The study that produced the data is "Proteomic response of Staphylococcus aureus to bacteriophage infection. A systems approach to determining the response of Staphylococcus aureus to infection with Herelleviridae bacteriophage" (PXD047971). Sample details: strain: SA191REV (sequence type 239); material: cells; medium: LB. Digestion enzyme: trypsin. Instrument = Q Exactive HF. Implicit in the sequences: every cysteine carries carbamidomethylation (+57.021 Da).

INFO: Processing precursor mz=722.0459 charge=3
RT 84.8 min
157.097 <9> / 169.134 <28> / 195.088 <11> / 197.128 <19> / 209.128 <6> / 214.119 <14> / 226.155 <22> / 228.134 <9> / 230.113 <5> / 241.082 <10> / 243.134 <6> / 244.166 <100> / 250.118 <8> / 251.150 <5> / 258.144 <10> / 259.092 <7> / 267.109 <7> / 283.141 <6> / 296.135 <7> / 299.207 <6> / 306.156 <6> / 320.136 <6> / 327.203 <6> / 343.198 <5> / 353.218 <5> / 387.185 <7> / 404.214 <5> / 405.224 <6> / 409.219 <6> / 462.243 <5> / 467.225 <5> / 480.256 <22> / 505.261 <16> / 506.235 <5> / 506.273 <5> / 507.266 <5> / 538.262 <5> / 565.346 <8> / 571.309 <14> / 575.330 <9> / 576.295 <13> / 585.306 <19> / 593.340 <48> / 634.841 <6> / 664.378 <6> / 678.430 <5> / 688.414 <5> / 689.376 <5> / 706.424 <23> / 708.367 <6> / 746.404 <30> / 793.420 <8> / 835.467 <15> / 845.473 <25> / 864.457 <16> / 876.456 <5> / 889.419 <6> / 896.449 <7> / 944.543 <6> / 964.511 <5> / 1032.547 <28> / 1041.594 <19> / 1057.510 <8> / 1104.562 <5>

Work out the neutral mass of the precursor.
2163.116 Da, found by subtracting 1.00728 from the m/z and multiplying the difference by 3.

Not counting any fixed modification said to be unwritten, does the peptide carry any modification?
No modification to report.

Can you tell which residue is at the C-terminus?
Lysine, symbol K.

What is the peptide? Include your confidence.
  GVGLSLHEAPAHVLNYFDPK, probability 99%

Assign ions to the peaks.
* 157.097 = b2
* 214.119 = b3
* 226.155 = y2-18
* 244.166 = y2
* 258.144 = internal-GLS
* 299.207 = a4
* 306.156 = internal-PAH
* 327.203 = b4
* 405.224 = internal-PAHV
* 467.225 = internal-SLHE
* 538.262 = internal-LNYF
* 576.295 = b12-18^2+
* 585.306 = b12^2+
* 634.841 = b13^2+
* 664.378 = b7
* 793.420 = b8
* 864.457 = b9
* 896.449 = y7
* 1032.547 = b11

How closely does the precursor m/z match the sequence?
Theory gives m/z 722.0444; the error is then +2.1 ppm.